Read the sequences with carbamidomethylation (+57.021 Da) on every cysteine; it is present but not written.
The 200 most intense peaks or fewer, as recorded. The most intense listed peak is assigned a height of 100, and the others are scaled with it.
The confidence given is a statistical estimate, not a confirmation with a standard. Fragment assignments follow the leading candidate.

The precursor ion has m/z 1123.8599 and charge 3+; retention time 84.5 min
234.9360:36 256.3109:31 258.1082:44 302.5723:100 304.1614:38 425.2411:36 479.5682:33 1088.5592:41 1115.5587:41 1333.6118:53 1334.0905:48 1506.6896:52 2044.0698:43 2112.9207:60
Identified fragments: 304.1614 [y2] | 1088.5592 [y8] | 1506.6896 [y12] | 2112.9207 [y16] | 1333.6118 [y21^2]
Match: LGEAVAYPGNWVYEQWSESDLKEWLDER
Probability: 0.60
Neutral mass: 3368.558 Da

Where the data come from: The sample was prepared from Aspergillus brasiliensis CBS 101740. Recorded for this sample: strain: CBS 101740; material: conidia; treatment: pulsed light; dose: 1.24 J/cm2. Digestion: trypsin. Data acquired on Q Exactive HF.